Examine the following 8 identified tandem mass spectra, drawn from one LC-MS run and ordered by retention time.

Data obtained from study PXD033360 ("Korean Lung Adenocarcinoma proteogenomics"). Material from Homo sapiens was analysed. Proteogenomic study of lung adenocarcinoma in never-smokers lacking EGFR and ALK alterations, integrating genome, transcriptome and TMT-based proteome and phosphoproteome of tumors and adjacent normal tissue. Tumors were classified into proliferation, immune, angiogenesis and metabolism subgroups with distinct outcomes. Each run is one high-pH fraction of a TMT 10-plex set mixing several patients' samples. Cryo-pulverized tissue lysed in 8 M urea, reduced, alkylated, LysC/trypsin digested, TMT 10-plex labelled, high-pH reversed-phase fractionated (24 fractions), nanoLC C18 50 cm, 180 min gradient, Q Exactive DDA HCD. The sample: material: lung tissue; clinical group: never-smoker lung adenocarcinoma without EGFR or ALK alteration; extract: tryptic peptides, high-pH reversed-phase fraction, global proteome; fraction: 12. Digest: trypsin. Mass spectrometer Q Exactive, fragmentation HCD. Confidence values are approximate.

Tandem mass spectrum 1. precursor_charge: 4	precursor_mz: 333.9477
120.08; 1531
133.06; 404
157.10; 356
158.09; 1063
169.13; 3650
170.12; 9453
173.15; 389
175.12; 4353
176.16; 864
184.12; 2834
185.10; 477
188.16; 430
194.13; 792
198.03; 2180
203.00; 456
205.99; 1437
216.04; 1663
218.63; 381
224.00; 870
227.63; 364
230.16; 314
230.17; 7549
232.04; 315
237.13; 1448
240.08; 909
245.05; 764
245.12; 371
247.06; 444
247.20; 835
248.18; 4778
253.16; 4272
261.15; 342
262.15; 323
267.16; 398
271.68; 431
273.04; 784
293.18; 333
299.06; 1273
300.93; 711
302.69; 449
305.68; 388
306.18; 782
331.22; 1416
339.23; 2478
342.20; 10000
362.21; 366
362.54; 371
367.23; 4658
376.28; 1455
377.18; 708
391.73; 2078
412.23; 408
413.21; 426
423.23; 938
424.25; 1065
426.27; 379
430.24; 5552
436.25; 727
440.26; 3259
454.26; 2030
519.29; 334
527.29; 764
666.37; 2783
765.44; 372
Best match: [TMT6plex]-HSPVPRPASR
Probability correct: 99%
Modified residues: a TMT 6/10/11-plex tag on the N-terminus; Error: -0.6 ppm; Order taken from the database: P5-R6, P7-A8
Ions assigned: 158.09 -> y1-NH3; 175.12 -> y1; 184.12 -> b1^2; 218.63 -> b2-H2O^2; 227.63 -> b2^2; 230.17 -> whole tag; 245.12 -> y2-NH3; 262.15 -> y2; 267.16 -> b3-H2O^2; 339.23 -> a1; 342.20 -> y6^2; 367.23 -> b1; 391.73 -> y7^2; 412.23 -> y4-H2O; 413.21 -> y4-NH3; 426.27 -> a2; 430.24 -> y4; 436.25 -> b2-H2O; 440.26 -> y8^2; 454.26 -> b2; 666.37 -> y6-NH3; 765.44 -> y7-NH3

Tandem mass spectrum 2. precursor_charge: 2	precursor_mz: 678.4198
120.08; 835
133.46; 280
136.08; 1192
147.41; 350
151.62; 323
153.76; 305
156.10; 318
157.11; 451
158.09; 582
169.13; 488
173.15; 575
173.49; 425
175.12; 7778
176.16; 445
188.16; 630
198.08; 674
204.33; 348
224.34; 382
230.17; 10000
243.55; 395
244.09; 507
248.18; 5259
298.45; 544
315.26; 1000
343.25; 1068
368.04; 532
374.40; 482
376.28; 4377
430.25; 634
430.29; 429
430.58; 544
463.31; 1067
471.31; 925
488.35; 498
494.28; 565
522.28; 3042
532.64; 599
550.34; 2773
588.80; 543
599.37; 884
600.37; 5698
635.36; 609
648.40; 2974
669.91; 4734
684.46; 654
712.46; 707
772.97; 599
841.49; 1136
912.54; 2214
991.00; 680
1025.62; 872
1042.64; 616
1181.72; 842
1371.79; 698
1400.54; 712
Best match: [TMT6plex]-LQQLEALRR
Probability correct: 99%
Modified residues: a TMT 6/10/11-plex tag on the N-terminus; Error: +0.2 ppm; Order taken from the database: none
Ions assigned: 157.11 -> y1-H2O; 158.09 -> y1-NH3; 175.12 -> y1; 230.17 -> whole tag; 315.26 -> a1; 343.25 -> b1; 471.31 -> b2; 599.37 -> b3; 669.91 -> precursor-NH3^2; 684.46 -> a4; 712.46 -> b4; 841.49 -> b5; 912.54 -> b6; 1025.62 -> b7; 1181.72 -> b8

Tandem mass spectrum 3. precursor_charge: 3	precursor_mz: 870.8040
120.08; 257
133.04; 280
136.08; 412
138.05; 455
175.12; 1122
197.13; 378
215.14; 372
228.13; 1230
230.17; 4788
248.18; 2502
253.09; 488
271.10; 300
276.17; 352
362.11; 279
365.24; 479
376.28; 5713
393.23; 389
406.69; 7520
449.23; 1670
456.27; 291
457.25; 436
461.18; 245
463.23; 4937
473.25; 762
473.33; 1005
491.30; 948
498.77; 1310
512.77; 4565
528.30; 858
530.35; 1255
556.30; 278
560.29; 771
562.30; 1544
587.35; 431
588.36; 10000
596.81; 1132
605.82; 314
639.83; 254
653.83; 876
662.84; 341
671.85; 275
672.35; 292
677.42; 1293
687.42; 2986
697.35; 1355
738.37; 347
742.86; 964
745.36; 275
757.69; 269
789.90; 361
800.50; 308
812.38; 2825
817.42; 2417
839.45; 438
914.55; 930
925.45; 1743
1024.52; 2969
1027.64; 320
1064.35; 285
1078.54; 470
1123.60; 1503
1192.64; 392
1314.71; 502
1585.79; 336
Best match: [TMT6plex]-NESHDIVVSNC[Carbamidomethyl]VINLVPDK[TMT6plex]
Probability correct: 99%
Modified residues: a TMT 6/10/11-plex tag on the N-terminus, carbamidomethylation on C11 and a TMT 6/10/11-plex tag on K19; Error: +0.5 ppm; Order taken from the database: N1-E2
Ions assigned: 133.04 -> imm(C(cam)); 197.13 -> int. VP; 228.13 -> int. IN; 230.17 -> whole tag; 253.09 -> int. HD; 362.11 -> int. SNC[Carbamidomethyl]; 376.28 -> y1; 406.69 -> b5^2; 461.18 -> int. VSNC[Carbamidomethyl]; 463.23 -> b6^2; 473.25 -> b2; 491.30 -> y2; 512.77 -> b7^2; 560.29 -> b3; 562.30 -> b8^2; 588.36 -> y3; 596.81 -> b9-H2O^2; 605.82 -> b9^2; 653.83 -> b10-H2O^2; 662.84 -> b10^2; 687.42 -> y4; 697.35 -> b4; 742.86 -> b11^2; 800.50 -> y5; 812.38 -> b5; 914.55 -> y6; 925.45 -> b6; 1024.52 -> b7; 1027.64 -> y7; 1123.60 -> b8

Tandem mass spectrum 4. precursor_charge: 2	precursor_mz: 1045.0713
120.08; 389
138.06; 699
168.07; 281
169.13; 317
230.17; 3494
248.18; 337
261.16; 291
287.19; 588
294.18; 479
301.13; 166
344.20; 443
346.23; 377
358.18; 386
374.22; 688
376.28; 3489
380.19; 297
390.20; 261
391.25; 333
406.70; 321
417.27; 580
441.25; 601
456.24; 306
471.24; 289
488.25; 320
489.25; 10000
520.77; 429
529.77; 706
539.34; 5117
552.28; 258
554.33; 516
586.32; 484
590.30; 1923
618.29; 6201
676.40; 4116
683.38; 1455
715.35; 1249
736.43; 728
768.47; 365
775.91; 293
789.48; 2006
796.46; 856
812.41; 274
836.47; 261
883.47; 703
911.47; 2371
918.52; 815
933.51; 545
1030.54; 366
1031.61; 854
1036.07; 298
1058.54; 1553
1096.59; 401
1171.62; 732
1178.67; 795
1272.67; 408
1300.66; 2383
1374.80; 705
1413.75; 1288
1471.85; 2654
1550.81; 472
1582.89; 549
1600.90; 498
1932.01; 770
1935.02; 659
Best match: [TMT6plex]-GSDEPPVFLEIHYK[TMT6plex]
Probability correct: 99%
Modified residues: a TMT 6/10/11-plex tag on the N-terminus and a TMT 6/10/11-plex tag on K14; Error: -0.8 ppm; Order taken from the database: P6-V7
Ions assigned: 120.08 -> imm(F); 230.17 -> whole tag; 261.16 -> int. FL; 287.19 -> b1; 294.18 -> int. PPV; 301.13 -> int. HY; 344.20 -> int. PVF; 346.23 -> a2; 374.22 -> b2; 376.28 -> y1; 380.19 -> int. EIH; 390.20 -> int. FLE; 441.25 -> int. PPVF; 471.24 -> b3-H2O; 489.25 -> b3; 539.34 -> y2; 554.33 -> int. PPVFL; 586.32 -> int. PVFLE; 590.30 -> a4; 618.29 -> b4; 676.40 -> y3; 683.38 -> int. PPVFLE; 715.35 -> b5; 736.43 -> y10^2; 775.91 -> b12^2; 789.48 -> y4; 883.47 -> a7; 911.47 -> b7; 918.52 -> y5; 1030.54 -> a8; 1031.61 -> y6; 1036.07 -> precursor-H2O^2; 1058.54 -> b8; 1171.62 -> b9; 1178.67 -> y7; 1272.67 -> a10; 1300.66 -> b10; 1374.80 -> y9; 1413.75 -> b11; 1471.85 -> y10; 1550.81 -> b12; 1582.89 -> y11-H2O; 1600.90 -> y11

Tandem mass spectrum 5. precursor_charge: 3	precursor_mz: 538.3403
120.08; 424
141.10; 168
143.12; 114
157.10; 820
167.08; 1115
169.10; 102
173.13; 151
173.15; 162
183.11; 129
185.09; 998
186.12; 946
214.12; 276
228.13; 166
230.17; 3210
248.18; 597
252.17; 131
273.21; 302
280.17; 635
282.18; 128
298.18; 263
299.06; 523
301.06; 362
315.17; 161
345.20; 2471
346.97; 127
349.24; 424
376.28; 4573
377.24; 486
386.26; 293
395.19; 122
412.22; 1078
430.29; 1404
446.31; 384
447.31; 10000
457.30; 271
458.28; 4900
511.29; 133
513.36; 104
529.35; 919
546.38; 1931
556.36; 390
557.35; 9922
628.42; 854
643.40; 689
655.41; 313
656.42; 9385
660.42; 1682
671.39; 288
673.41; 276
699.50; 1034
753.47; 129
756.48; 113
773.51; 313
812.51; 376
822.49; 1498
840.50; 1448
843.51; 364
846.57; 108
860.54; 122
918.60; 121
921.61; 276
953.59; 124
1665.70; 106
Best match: [TMT6plex]-DIVVPSLNVAK[TMT6plex]
Probability correct: 99%
Modified residues: a TMT 6/10/11-plex tag on the N-terminus and a TMT 6/10/11-plex tag on K11; Error: +1.6 ppm; Order taken from the database: none
Ions assigned: 157.10 -> int. PS-CO; 167.08 -> int. PS-H2O; 185.09 -> int. PS; 186.12 -> int. NV-CO; 214.12 -> int. NV; 228.13 -> int. LN; 230.17 -> whole tag; 280.17 -> int. PSL-H2O; 298.18 -> int. PSL; 315.17 -> int. SLN; 345.20 -> b1; 376.28 -> y1; 412.22 -> int. PSLN; 430.29 -> a2; 447.31 -> y2; 458.28 -> b2; 511.29 -> int. PSLNV; 529.35 -> a3; 546.38 -> y3; 557.35 -> b3; 628.42 -> a4; 643.40 -> y4-NH3; 656.42 -> b4; 660.42 -> y4; 753.47 -> b5; 756.48 -> y5-NH3; 773.51 -> y5; 812.51 -> a6; 822.49 -> b6-H2O; 840.50 -> b6; 843.51 -> y6-NH3; 860.54 -> y6; 953.59 -> b7

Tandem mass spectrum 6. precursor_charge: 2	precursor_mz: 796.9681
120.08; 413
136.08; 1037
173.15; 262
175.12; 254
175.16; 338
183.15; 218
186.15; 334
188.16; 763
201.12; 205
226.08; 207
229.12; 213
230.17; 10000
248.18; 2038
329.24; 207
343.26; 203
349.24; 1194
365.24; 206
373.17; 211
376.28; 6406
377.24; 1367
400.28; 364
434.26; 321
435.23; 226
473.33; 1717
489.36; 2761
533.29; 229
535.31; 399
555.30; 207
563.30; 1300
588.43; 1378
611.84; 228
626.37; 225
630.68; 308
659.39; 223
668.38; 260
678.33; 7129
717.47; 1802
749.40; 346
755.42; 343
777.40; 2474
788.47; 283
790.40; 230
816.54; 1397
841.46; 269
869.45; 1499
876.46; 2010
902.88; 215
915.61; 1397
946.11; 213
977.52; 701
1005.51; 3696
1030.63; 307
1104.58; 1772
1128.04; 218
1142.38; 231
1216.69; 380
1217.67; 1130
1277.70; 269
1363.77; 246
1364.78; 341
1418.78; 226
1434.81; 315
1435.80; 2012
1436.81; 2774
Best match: [TMT6plex]-FGEDVVEVIK[TMT6plex]
Probability correct: 99%
Modified residues: a TMT 6/10/11-plex tag on the N-terminus and a TMT 6/10/11-plex tag on K10; Error: -0.7 ppm; Order taken from the database: none
Ions assigned: 120.08 -> imm(F); 201.12 -> int. VE-CO; 229.12 -> int. VE; 230.17 -> whole tag; 349.24 -> a1; 376.28 -> y1; 377.24 -> b1; 434.26 -> b2; 489.36 -> y2; 535.31 -> a3; 563.30 -> b3; 588.43 -> y3; 678.33 -> b4; 717.47 -> y4; 749.40 -> a5; 777.40 -> b5; 816.54 -> y5; 876.46 -> b6; 915.61 -> y6; 977.52 -> a7; 1005.51 -> b7; 1030.63 -> y7; 1104.58 -> b8; 1216.69 -> y9; 1217.67 -> b9

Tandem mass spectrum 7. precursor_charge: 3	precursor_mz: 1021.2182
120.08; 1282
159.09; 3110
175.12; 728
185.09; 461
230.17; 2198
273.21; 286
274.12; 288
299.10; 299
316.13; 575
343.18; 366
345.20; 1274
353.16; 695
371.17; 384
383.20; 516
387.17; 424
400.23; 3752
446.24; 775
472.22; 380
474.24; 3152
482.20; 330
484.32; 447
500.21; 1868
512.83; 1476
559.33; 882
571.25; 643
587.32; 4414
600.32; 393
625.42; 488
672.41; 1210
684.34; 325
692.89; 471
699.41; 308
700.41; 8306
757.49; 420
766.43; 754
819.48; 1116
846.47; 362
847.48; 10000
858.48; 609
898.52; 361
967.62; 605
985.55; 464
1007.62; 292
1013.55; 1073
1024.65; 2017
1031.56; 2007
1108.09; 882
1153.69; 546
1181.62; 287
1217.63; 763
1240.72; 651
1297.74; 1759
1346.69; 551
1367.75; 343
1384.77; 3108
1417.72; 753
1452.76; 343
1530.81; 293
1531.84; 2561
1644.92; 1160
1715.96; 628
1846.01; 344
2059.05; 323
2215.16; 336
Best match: [TMT6plex]-DELLFPSWEALFSGSEGPLK[TMT6plex]PGAR
Probability correct: 99%
Modified residues: a TMT 6/10/11-plex tag on the N-terminus and a TMT 6/10/11-plex tag on K20; Error: +0.1 ppm; Order taken from the database: P6-S7, W8-E9, P18-L19, P21-A23
Ions assigned: 120.08 -> imm(F); 159.09 -> imm(W); 175.12 -> y1; 185.09 -> int. PS; 230.17 -> whole tag; 274.12 -> int. SW; 316.13 -> int. WE; 345.20 -> b1; 353.16 -> int. PSW-H2O; 371.17 -> int. PSW; 383.20 -> y4-NH3; 387.17 -> int. WEA; 400.23 -> y4; 446.24 -> a2; 474.24 -> b2; 484.32 -> y7^2; 500.21 -> int. PSWE; 512.83 -> y8^2; 559.33 -> a3; 571.25 -> int. PSWEA; 587.32 -> b3; 625.42 -> int. GPLK[TMT6plex]; 672.41 -> a4; 684.34 -> int. PSWEAL; 692.89 -> y12^2; 700.41 -> b4; 757.49 -> y5; 766.43 -> y13^2; 819.48 -> a5; 847.48 -> b5; 858.48 -> y15^2; 967.62 -> y7; 1007.62 -> y8-NH3; 1013.55 -> b7-H2O; 1024.65 -> y8; 1031.56 -> b7; 1108.09 -> y19^2; 1153.69 -> y9; 1181.62 -> y20^2; 1240.72 -> y10; 1297.74 -> y11; 1346.69 -> b9; 1367.75 -> y12-NH3; 1384.77 -> y12; 1417.72 -> b10; 1530.81 -> b11; 1531.84 -> y13; 1644.92 -> y14; 1715.96 -> y15; 2215.16 -> y19

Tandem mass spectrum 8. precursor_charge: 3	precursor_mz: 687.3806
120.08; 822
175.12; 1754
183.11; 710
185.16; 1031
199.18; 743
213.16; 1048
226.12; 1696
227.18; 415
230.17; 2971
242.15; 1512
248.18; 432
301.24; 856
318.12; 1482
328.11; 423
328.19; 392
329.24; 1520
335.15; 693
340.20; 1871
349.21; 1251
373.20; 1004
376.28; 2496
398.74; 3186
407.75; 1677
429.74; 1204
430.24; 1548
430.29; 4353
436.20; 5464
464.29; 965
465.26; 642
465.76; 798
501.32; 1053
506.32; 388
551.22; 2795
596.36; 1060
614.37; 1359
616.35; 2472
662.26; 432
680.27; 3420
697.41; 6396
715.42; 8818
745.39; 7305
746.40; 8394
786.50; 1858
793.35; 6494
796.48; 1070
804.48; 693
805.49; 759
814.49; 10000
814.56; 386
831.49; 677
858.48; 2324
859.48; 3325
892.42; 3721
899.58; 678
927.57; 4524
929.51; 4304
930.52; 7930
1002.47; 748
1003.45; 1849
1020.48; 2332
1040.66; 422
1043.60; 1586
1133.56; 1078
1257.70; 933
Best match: [TMT6plex]-VTPSTVLLQVLEDTC[Carbamidomethyl]R
Probability correct: 99%
Modified residues: a TMT 6/10/11-plex tag on the N-terminus and carbamidomethylation on C15; Error: +0.6 ppm; Order taken from the database: P3-S4
Ions assigned: 175.12 -> y1; 185.16 -> int. VL-CO; 199.18 -> int. LL-CO; 213.16 -> int. VL; 227.18 -> int. LL; 230.17 -> whole tag; 242.15 -> int. LQ; 301.24 -> a1; 318.12 -> y2-NH3; 329.24 -> b1; 335.15 -> y2; 430.29 -> b2; 436.20 -> y3; 551.22 -> y4; 596.36 -> b4-H2O; 614.37 -> b4; 662.26 -> y5-H2O; 680.27 -> y5; 697.41 -> b5-H2O; 715.42 -> b5; 786.50 -> a6; 793.35 -> y6; 796.48 -> b6-H2O; 814.49 -> b6; 892.42 -> y7; 899.58 -> a7; 927.57 -> b7; 1002.47 -> y8-H2O; 1003.45 -> y8-NH3; 1020.48 -> y8; 1040.66 -> b8; 1133.56 -> y9